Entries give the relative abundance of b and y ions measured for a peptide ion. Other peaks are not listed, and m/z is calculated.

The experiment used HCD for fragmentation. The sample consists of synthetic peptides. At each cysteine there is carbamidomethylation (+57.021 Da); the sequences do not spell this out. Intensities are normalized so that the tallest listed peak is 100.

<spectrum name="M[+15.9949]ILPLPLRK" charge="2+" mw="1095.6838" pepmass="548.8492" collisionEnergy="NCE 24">
<mass_to_charge>147.113 261.127 303.214 362.247 374.211 418.789 471.264 475.796 513.351 584.348 626.435 723.488 836.572 949.656 950.586</mass_to_charge>
<rel>2 33 1 3 62 9 1 1 9 3 2 100 23 1 1</rel>
<ion>"y1" "b2" "y2" "y6^2+" "b3" "y7^2+" "b4" "b8^2+" "y4" "b5" "y5" "y6" "y7" "y8" "b8"</ion>
</spectrum>

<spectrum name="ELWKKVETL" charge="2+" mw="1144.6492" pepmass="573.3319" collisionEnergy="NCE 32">
<mass_to_charge>132.102 233.150 243.134 362.192 392.739 429.213 452.269 457.261 461.261 507.785 508.811 557.308 589.356 685.403 717.451 784.472 903.530 913.514 1014.562 1016.614</mass_to_charge>
<rel>45 100 34 6 2 11 79 6 3 43 40 4 75 12 93 23 77 30 6 3</rel>
<ion>"y1" "y2" "b2" "y3" "b6^2+" "b3" "y7^2+" "b7^2+" "y4" "b8^2+" "y8^2+" "b4" "y5" "b5" "y6" "b6" "y7" "b7" "b8" "y8"</ion>
</spectrum>

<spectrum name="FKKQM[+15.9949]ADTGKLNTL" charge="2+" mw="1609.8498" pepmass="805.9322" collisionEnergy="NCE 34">
<mass_to_charge>233.150 276.171 347.193 404.266 460.277 532.324 576.298 588.372 632.840 645.393 668.350 679.360 689.861 732.398 740.385 746.441 750.397 865.424 932.505 966.471 1023.493 1079.540 1151.588 1207.599 1264.672 1335.694</mass_to_charge>
<rel>44 100 19 26 9 48 51 22 36 24 56 16 44 14 29 34 20 33 25 18 17 17 25 12 19 15</rel>
<ion>"y2" "b2" "y3" "b3" "y4" "b4" "b10^2+" "y5" "b11^2+" "y6" "y12^2+" "b5" "b12^2+" "y13^2+" "b13^2+" "y7" "b6" "b7" "y9" "b8" "b9" "y10" "b10" "y11" "b11" "y12"</ion>
</spectrum>

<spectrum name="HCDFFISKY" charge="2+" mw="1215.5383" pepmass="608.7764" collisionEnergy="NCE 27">
<mass_to_charge>182.081 280.600 298.097 310.176 354.134 397.208 410.676 413.124 454.192 510.292 518.239 540.247 560.192 657.361 707.261 804.429 820.345 907.377 919.456 1035.472 1079.487</mass_to_charge>
<rel>14 1 49 61 3 59 3 24 6 11 5 2 36 5 89 6 100 50 12 5 24</rel>
<ion>"y1" "b4^2+" "b2" "y2" "b5^2+" "y3" "b6^2+" "b3" "b7^2+" "y4" "b8^2+" "y8^2+" "b4" "y5" "b5" "y6" "b6" "b7" "y7" "b8" "y8"</ion>
</spectrum>

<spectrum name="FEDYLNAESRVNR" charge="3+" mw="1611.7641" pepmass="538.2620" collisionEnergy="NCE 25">
<mass_to_charge>175.119 277.118 316.185 392.145 416.225 473.247 529.789 611.320 668.834 733.355</mass_to_charge>
<rel>1 14 2 5 1 8 14 19 100 29</rel>
<ion>"y1" "b2" "y5^2+" "b3" "y7^2+" "y8^2+" "y9^2+" "y10^2+" "y11^2+" "y12^2+"</ion>
</spectrum>

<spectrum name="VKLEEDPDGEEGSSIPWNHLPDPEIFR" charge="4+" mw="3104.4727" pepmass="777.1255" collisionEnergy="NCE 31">
<mass_to_charge>175.119 228.171 322.187 331.187 341.255 435.271 437.227 470.297 507.593 556.759 562.298 599.340 619.320 649.791 661.367 712.359 714.367 727.352 760.886 817.428 860.944 873.446 904.460 926.447 932.971 983.468 986.531 997.492 1112.511 1123.589 1237.632 1520.765</mass_to_charge>
<rel>11 9 3 3 4 4 5 4 9 7 3 13 8 4 82 5 23 4 100 12 12 63 11 9 24 12 15 10 12 7 4 5</rel>
<ion>"y1" "b2" "y2" "y5^2+" "b3" "y3" "y7^2+" "b4" "y12^3+" "b10^2+" "y9^2+" "b5" "y10^2+" "b12^2+" "y5" "y11^2+" "b6" "y19^3+" "y12^2+" "y13^2+" "y14^2+" "y7" "y15^2+" "b8" "y16^2+" "b9" "y8" "y17^2+" "b10" "y9" "y10" "y12"</ion>
</spectrum>

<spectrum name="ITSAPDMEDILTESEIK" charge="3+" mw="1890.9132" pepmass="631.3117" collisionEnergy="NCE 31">
<mass_to_charge>147.113 215.139 260.197 373.208 476.271 605.314 706.362 716.328 819.446 932.530 960.398 1047.557 1073.482</mass_to_charge>
<rel>42 21 24 11 26 30 100 9 73 6 22 10 7</rel>
<ion>"y1" "b2" "y2" "b4" "y4" "y5" "y6" "b7" "y7" "y8" "b9" "y9" "b10"</ion>
</spectrum>

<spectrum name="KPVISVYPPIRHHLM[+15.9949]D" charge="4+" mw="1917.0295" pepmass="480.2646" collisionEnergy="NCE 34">
<mass_to_charge>134.045 226.155 263.173 281.080 325.223 377.862 394.164 394.239 432.217 438.307 517.764 525.340 531.223 566.290 624.408 647.822 668.282 787.471 824.383 937.467 1034.520 1131.573</mass_to_charge>
<rel>29 5 1 9 17 8 5 5 1 14 35 25 5 100 51 16 1 3 2 1 9 1</rel>
<ion>"y1" "b2" "b5^2+" "y2" "b3" "y9^3+" "y3" "b7^2+" "y10^3+" "b4" "y8^2+" "b5" "y4" "y9^2+" "b6" "y10^2+" "y5" "b7" "y6" "y7" "y8" "y9"</ion>
</spectrum>

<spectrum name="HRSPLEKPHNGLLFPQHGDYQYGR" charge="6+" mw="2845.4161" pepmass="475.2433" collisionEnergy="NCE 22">
<mass_to_charge>116.574 175.119 191.103 198.106 232.140 262.135 294.167 296.172 343.666 360.693 361.533 395.204 399.548 407.520 418.555 424.741 456.249 493.944 498.220 523.262 542.967 598.818 610.776 618.004 627.329 663.690 683.871 720.379 721.040 740.413 775.394 813.947 995.433</mass_to_charge>
<rel>1 3 1 4 34 1 1 2 1 1 1 81 2 2 5 1 63 100 2 2 20 1 11 1 1 1 11 1 7 9 5 3 1</rel>
<ion>"y2^2+" "y1" "b3^2+" "y3^2+" "y2" "y4^2+" "b2" "b5^2+" "y5^2+" "b6^2+" "b9^3+" "y3" "b10^3+" "y10^3+" "b11^3+" "b7^2+" "b12^3+" "b13^3+" "y8^2+" "y4" "b14^3+" "b10^2+" "y10^2+" "b16^3+" "b11^2+" "b17^3+" "b12^2+" "b6" "b19^3+" "b13^2+" "b20^3+" "b14^2+" "y8"</ion>
</spectrum>

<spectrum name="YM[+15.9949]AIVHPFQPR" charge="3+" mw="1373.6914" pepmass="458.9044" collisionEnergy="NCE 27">
<mass_to_charge>175.119 272.172 311.106 322.679 366.181 382.143 391.209 400.230 440.743 495.227 497.285 532.804 547.299 594.296 606.321 644.352 731.354 781.410 880.479 993.563</mass_to_charge>
<rel>1 7 13 66 5 7 33 10 13 5 12 100 14 6 51 94 7 20 9 1</rel>
<ion>"y1" "y2" "b2" "y5^2+" "b6^2+" "b3" "y6^2+" "y3" "y7^2+" "b4" "y8^2+" "y9^2+" "y4" "b5" "y10^2+" "y5" "b6" "y6" "y7" "y8"</ion>
</spectrum>